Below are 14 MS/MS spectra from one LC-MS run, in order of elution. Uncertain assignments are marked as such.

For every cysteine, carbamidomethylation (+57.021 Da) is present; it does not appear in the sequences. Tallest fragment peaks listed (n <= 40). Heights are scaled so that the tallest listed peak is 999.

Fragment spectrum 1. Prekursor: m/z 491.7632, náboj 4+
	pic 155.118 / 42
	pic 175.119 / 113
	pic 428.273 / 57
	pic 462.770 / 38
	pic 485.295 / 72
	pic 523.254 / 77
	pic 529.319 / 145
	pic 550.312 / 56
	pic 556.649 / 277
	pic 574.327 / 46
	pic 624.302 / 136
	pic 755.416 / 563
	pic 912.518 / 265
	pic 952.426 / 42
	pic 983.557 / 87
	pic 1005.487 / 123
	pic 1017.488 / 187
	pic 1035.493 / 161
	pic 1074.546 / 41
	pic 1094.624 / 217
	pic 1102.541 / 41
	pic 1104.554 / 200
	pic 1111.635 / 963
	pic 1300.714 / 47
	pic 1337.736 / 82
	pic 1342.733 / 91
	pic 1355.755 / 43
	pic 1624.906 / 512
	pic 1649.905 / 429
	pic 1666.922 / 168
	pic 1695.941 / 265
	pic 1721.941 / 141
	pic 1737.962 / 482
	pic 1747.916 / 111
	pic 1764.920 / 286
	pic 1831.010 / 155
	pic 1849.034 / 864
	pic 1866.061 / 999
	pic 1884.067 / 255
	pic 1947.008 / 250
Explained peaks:
- y1, 175.119
- y3, 428.273
- y4, 529.319
- y6, 755.416
- y12-H3PO4, 1342.733
- y15-H3PO4, 1666.922
- y16-H3PO4, 1737.962
- b13-H3PO4, 1337.736
Proposed peptide: KAPARPPRPGT[+79.9663]PETPRR
Est. probability: 0.90
Calculated mass: 1963.0265 Da; Mass error: -1.4 ppm; Precursor neutral mass: 1963.024 Da

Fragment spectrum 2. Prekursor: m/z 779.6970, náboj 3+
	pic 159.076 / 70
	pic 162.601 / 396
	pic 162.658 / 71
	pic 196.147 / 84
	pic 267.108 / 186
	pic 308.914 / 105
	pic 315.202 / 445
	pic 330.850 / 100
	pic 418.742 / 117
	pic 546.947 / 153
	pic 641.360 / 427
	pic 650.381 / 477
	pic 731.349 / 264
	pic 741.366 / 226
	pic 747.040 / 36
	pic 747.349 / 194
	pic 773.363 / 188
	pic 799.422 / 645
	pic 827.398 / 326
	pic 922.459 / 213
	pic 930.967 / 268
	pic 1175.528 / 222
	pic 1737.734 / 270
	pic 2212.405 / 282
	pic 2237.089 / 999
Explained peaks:
- y3, 315.202
- y7, 747.349
- precursor-H3PO4³⁺, 747.040
Proposed peptide: SVQRSMSDPKPLS[+79.9663]PTSEDPAK
Est. probability: 0.10
Other contenders: S[+79.9663]VQRSMSDPKPLSPTSEDPAK, probability 0.10; SVQRSMS[+79.9663]DPKPLSPTSEDPAK, probability 0.05
The doubt is over which residue is modified.
Precursor neutral mass: 2336.069 Da

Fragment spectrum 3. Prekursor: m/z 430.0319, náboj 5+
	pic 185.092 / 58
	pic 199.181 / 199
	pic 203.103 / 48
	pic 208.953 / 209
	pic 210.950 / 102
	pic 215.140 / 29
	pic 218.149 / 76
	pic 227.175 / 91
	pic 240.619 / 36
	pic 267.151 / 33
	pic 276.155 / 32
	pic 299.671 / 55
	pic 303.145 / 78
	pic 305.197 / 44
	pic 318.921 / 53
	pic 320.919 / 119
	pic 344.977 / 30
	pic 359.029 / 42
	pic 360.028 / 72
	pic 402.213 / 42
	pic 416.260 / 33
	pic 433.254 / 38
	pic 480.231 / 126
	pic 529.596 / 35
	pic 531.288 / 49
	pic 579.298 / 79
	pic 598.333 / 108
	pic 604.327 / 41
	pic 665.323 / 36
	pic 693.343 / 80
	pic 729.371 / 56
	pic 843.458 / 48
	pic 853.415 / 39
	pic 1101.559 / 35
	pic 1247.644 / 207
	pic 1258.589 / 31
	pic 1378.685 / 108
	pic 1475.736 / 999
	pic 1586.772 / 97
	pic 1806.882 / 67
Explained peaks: none
Proposed peptide: no confident match
Precursor neutral mass: 2145.123 Da

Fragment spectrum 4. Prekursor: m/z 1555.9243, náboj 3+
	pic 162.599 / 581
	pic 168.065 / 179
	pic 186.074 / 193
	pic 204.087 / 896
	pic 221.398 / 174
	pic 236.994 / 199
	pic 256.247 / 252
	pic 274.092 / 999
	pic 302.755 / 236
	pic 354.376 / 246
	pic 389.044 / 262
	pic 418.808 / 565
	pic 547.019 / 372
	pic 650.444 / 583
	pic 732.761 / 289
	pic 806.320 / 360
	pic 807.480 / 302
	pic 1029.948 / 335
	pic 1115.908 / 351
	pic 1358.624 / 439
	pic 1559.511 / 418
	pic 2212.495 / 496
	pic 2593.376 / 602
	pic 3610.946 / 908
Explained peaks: none
Proposed peptide: no peptide assigned
Precursor neutral mass: 4664.751 Da

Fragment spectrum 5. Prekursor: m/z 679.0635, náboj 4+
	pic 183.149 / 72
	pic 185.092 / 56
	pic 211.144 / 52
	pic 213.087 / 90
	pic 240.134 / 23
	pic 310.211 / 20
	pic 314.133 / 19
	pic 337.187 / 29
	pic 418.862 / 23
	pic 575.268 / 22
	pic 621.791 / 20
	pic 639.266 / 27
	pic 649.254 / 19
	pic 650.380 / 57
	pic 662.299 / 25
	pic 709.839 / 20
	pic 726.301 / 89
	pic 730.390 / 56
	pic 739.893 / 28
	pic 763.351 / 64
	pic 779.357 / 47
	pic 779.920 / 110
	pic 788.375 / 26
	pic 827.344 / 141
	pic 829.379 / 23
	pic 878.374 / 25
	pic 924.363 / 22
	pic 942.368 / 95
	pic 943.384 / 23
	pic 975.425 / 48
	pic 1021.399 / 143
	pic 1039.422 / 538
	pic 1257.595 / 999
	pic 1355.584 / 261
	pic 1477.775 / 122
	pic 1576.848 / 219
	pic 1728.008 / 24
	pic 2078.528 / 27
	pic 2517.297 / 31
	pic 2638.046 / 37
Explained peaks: none
Proposed peptide: unidentified
Precursor neutral mass: 2712.225 Da

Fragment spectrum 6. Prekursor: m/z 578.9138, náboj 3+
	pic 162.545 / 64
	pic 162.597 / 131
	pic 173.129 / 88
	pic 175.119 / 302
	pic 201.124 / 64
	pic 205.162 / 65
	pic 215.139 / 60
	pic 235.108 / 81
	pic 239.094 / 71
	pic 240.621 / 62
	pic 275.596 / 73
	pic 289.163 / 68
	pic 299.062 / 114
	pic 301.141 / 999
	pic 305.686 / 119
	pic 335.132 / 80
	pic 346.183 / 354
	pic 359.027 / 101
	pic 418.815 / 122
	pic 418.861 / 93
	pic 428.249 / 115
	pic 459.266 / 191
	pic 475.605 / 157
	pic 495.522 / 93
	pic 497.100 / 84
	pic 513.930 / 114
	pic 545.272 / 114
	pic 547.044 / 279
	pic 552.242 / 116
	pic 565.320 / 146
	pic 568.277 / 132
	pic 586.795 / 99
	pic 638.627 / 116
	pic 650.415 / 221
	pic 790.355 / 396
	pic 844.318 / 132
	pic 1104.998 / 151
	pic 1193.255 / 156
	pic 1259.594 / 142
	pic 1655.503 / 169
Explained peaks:
- y1, 175.119
- y2, 289.163
- y3, 346.183
- y4, 459.266
- y7, 790.355
- b4²⁺, 275.596
- b6, 844.318
Proposed peptide: DHHCFFTGNCIGNR
Est. probability: 0.95
Calculated mass: 1733.7151 Da; Mass error: +2.6 ppm; Precursor neutral mass: 1733.720 Da

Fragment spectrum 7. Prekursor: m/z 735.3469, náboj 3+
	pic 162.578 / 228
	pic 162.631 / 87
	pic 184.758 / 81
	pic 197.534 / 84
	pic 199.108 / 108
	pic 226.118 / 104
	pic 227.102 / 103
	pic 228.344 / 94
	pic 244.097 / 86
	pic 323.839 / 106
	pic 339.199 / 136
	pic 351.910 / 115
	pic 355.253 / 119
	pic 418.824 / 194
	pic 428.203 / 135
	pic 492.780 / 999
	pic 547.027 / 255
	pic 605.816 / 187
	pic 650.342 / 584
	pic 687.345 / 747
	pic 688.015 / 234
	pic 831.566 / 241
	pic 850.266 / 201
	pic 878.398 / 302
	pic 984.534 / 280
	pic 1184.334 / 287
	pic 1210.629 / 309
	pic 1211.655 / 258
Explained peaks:
- y8, 984.534
- y8²⁺, 492.780
- y10, 1210.629
- y10²⁺, 605.816
Proposed peptide: TSPSKDNPS[+79.9663]PEPQLDDIKR
Est. probability: 0.20
Other contenders: TS[+79.9663]PSKDNPSPEPQLDDIKR, probability 0.10
The doubt is over which residue is modified.
Precursor neutral mass: 2203.019 Da

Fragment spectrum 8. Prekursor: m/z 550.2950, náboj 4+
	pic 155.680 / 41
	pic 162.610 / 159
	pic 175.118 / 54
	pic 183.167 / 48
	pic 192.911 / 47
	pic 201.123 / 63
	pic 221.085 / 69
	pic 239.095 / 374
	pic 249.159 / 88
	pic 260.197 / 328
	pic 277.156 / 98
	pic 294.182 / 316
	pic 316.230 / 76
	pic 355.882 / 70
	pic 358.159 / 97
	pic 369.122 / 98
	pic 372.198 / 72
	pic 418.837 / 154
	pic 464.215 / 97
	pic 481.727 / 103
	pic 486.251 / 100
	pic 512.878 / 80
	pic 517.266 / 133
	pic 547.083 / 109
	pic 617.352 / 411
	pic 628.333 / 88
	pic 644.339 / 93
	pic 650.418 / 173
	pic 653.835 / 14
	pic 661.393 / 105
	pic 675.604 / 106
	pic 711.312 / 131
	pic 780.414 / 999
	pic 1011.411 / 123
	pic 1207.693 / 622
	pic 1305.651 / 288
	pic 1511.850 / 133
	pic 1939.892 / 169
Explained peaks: none
Proposed peptide: not identified
Precursor neutral mass: 2197.151 Da

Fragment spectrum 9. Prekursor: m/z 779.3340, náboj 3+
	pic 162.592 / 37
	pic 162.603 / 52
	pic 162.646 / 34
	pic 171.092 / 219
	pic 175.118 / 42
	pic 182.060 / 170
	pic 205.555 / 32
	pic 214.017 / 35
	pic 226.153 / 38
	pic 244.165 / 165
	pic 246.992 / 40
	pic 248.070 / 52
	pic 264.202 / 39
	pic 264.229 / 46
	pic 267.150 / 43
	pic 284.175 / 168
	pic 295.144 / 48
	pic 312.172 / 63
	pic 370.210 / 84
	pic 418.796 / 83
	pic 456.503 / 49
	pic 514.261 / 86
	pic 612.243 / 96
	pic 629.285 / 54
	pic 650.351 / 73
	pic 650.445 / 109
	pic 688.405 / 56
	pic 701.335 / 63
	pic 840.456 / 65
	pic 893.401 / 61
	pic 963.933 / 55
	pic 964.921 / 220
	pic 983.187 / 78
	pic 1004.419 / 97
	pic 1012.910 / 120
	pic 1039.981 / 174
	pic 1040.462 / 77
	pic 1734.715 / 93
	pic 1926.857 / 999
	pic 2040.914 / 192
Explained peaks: none
Proposed peptide: none found
Precursor neutral mass: 2334.980 Da

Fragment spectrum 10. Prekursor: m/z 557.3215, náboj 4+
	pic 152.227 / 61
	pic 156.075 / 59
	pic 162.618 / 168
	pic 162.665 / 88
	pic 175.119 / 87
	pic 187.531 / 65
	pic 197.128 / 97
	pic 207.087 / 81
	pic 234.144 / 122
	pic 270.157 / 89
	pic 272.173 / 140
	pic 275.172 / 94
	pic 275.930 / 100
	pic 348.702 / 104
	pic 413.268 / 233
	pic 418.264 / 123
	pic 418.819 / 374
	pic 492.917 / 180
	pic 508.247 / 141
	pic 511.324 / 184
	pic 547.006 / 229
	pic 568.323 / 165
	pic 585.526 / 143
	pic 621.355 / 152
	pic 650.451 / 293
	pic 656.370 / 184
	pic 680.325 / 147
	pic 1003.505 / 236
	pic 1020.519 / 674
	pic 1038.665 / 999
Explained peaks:
- y2, 234.144
- y4, 418.264
- y9, 1020.519
- b10, 1038.665
- b10-NH3²⁺, 511.324
Proposed peptide: KTVKVLVVGNPANTNCLIASK
Est. probability: 0.90
Calculated mass: 2225.2566 Da; Mass error: +0.1 ppm; Precursor neutral mass: 2225.257 Da

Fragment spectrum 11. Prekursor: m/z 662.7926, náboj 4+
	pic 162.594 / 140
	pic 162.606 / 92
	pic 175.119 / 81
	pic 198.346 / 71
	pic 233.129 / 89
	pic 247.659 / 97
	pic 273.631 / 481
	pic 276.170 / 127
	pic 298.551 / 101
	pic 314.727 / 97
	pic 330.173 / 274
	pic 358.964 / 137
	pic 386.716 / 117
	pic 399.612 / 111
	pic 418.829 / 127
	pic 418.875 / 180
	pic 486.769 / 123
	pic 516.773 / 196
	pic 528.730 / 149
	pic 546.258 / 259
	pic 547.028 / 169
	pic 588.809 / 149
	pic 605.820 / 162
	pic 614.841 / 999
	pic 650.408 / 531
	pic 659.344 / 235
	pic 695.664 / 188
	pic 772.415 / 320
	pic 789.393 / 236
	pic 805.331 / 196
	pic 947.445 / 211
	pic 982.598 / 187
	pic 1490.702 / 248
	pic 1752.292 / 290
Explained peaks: none
Proposed peptide: none found
Precursor neutral mass: 2647.141 Da

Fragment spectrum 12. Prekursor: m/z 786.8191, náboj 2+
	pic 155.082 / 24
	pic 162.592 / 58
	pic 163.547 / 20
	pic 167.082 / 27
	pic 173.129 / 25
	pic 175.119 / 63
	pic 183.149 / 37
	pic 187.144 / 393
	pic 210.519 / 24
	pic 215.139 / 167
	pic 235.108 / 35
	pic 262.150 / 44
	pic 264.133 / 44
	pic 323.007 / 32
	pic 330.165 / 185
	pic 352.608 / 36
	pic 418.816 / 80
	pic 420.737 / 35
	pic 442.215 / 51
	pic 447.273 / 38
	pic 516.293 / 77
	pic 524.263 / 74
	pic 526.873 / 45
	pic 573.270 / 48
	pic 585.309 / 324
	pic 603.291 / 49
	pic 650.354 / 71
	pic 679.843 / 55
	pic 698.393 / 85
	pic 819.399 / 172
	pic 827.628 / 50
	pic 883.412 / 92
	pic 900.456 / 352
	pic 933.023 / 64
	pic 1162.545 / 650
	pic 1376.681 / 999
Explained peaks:
- y1, 175.119
- y2, 262.150
- y4, 447.273
- b2, 215.139
- b3, 330.165
- y5-H3PO4, 516.293
- y8-H3PO4, 883.412
- a2, 187.144
Proposed peptide: TLDFDS[+79.9663]LSS[+79.9663]GKSR
Est. probability: 0.50
Other contenders: TLDFDSLS[+79.9663]S[+79.9663]GKSR, probability 0.10; TLDFDS[+79.9663]LS[+79.9663]SGKSR, probability 0.10
The doubt is over which residue is modified.
Precursor neutral mass: 1571.624 Da

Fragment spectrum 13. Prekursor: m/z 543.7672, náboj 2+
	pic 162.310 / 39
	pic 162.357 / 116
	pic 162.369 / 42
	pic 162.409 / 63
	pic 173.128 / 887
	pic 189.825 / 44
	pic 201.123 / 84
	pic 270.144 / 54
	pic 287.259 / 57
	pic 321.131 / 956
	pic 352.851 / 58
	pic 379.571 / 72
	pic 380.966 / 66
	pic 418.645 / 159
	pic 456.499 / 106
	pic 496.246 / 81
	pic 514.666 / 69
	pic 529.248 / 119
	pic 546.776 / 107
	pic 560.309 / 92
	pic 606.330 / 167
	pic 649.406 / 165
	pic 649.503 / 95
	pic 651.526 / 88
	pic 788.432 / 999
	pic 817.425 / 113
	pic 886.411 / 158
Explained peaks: none
Proposed peptide: no reliable match
Precursor neutral mass: 1085.520 Da

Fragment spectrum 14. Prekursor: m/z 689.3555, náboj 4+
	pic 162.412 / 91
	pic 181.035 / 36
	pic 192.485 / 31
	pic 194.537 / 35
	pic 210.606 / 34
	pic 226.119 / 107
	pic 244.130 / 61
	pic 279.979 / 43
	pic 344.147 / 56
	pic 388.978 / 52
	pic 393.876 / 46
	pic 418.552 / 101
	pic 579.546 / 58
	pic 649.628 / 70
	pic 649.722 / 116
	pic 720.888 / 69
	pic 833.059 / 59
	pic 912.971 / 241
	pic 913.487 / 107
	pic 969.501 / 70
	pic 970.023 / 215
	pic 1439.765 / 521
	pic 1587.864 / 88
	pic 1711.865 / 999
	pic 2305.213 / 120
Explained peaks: none
Proposed peptide: unknown
Precursor neutral mass: 2753.393 Da

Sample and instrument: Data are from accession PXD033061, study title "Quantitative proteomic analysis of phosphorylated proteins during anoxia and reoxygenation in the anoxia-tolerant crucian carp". Organism of origin: Carassius carassius. Sample conditions: material: brain; extract: phosphopeptides (TiO2 enrichment). Proteolysis: trypsin. Mass spectrometer used: Q Exactive.